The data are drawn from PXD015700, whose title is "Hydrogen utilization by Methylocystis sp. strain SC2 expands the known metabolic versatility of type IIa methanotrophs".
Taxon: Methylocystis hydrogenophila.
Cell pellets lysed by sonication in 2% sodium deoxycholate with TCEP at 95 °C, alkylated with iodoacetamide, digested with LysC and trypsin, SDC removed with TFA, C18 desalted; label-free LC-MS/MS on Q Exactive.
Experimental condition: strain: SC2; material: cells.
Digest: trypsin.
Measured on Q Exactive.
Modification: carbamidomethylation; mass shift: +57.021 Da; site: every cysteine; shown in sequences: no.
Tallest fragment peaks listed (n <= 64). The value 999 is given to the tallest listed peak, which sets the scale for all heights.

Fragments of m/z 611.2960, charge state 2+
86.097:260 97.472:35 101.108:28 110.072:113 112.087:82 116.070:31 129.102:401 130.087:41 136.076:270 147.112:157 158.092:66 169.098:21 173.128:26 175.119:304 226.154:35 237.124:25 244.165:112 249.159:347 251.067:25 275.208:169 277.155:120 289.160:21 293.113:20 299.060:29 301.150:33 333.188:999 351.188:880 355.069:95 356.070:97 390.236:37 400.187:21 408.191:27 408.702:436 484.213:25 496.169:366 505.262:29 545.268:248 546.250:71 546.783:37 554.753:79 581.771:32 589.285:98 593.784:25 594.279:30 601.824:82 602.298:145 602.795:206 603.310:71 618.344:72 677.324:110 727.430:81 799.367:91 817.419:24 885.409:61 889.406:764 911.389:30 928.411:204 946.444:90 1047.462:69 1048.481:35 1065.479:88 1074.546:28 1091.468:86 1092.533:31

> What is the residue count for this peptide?
Its length is 10 residues.

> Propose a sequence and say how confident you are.
LYEDRPDTGR
Confidence: 99%

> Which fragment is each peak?
333.188,y3
351.188,y6^2
889.406,b7
408.702,y7^2
249.159,a2
175.119,y1
136.076,immonium Y
86.097,immonium L/I
545.268,y5
602.795,precursor-H2O^2+i
928.411,y8-NH3
602.298,precursor-H2O^2
277.155,b2
677.324,b5
799.367,y7-NH3
1091.468,y9-NH3
112.087,immonium R-NH3
554.753,y9^2
158.092,y1-NH3
484.213,DRPD internal
400.187,y7-NH3^2
293.113,YE internal

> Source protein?
TIGR01620 family protein (F7D13_15405, A0ABX6ELB0, Methylocystis rosea), residues 175 to 184; it is shared, with other genes numbering 1.